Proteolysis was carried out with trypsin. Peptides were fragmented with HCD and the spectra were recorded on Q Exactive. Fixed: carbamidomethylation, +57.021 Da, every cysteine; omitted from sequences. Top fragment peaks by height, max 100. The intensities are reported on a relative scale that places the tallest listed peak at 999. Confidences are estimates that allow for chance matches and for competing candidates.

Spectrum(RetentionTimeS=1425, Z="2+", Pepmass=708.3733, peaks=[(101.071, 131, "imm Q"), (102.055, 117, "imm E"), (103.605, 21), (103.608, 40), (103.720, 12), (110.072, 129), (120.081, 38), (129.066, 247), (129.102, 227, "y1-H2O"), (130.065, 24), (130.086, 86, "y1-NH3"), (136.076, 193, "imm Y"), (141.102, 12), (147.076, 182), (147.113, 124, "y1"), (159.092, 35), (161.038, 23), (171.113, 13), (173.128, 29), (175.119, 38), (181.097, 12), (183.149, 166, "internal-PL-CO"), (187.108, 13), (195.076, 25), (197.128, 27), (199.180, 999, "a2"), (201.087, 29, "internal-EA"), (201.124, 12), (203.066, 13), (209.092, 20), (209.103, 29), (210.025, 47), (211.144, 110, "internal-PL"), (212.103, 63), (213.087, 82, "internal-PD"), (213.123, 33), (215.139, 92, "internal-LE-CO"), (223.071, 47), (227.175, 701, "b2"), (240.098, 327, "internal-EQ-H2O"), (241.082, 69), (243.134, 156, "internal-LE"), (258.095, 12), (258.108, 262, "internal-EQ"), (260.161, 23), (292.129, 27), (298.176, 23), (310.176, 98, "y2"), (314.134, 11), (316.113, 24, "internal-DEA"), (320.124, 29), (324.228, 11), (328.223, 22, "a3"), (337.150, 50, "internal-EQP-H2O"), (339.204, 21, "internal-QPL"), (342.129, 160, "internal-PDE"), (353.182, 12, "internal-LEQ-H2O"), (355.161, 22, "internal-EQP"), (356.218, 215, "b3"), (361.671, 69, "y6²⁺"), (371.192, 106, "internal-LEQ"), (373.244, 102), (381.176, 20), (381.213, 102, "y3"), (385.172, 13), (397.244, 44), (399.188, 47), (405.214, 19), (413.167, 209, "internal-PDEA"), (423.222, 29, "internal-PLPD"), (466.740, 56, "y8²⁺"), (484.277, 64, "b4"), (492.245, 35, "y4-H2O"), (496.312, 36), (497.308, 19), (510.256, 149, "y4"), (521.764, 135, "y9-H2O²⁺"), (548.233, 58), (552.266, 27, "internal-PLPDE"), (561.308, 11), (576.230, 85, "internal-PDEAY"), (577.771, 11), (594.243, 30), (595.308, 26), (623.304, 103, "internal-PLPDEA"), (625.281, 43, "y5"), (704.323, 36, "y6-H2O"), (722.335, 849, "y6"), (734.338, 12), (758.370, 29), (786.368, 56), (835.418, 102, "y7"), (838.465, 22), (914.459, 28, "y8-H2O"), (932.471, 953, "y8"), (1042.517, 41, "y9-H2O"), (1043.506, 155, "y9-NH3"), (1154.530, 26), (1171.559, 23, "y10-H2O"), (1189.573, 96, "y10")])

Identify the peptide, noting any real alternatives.
1) LLEQPLPDEAYK, probability 0.99

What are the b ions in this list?
b2, b3 and b4.

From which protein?
DUF4190 domain-containing protein (Cthe_0317, A3DC76, Acetivibrio thermocellus), residues 106 to 117.

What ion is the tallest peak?
m/z 199.180 is identified as a2, representing the first 2 residues (LL), charge 1+, minus CO.

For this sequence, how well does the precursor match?
Computed m/z 708.3745, giving -1.7 ppm error.